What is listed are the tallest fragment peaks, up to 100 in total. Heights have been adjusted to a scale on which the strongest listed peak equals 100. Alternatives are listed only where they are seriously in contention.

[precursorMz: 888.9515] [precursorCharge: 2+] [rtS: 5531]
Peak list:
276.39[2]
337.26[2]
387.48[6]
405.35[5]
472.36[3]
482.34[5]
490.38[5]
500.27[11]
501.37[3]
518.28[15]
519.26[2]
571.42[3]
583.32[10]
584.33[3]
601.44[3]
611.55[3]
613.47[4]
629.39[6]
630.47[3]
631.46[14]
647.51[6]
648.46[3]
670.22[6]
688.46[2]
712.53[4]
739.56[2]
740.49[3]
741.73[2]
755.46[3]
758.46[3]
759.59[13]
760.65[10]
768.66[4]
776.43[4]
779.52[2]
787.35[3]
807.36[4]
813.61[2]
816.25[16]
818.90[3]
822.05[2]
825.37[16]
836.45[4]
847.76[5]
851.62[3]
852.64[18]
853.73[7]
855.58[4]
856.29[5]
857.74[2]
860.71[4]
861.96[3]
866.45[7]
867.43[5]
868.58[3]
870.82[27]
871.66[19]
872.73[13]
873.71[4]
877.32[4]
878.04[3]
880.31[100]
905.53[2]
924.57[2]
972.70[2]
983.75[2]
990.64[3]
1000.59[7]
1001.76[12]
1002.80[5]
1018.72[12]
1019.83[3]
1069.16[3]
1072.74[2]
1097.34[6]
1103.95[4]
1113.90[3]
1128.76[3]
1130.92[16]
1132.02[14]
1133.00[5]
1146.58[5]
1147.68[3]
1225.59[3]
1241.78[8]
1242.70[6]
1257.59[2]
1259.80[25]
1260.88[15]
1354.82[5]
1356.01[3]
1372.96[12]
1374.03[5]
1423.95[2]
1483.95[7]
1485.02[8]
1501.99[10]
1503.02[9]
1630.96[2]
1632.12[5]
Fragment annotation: y2 +EK = 276.39; y3 +E = 405.35; y5 +LL = 631.46; y6 +K = 759.59; y8 +EI = 1001.76; y9 +E = 1130.92; b5 = 647.51; b6 +E = 776.43; b7 +E = 905.53; b8 +I = 1018.72; b9 +K = 1146.58; b11 +LL = 1372.96; b12 +E = 1501.99; y5-H2O = 613.47; y8-H2O = 983.75; b3-H2O = 337.26; b4-H2O = 500.27; b5-H2O = 629.39; b6-H2O = 758.46; b8-H2O = 1000.59; b9-H2O = 1128.76; b11-H2O = 1354.82; b12-H2O = 1483.95; b12-NH3 = 1485.02; a4 = 490.38; b4 or y4 = 518.28; y10 or b10 = 1259.80; precursor-H2O 2+ = 880.31; b5 iso1 = 648.46; y8 iso1 = 1002.80; b8 iso1 = 1019.83; y9 iso1 = 1132.02; b9 iso1 = 1147.68; b11-H2O iso1 = 1356.01; b11 iso1 = 1374.03; b12 iso1 = 1503.02
Hits: {"ED[-18.0106]KYEEEIKLLEEK": "45%", "E[-18.0106]DKYEEEIKLLEEK": "30%", "EDKYE[-18.0106]EEIKLLEEK": "10%"}
Observed mass: 1775.888 Da

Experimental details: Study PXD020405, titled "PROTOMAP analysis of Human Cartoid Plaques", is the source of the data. Sample from Homo sapiens. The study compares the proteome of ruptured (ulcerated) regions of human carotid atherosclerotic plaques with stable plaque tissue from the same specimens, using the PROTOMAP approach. Sample details: material: carotid atherosclerotic plaque tissue; clinical group: carotid atherosclerosis; method: SDS-PAGE in-gel tryptic digest, label-free LC-MS/MS; fraction: gel band 14. Proteolysis: trypsin. Fragmentation was done with CID. Fragment masses are of low resolution, good to about 0.5 m/z.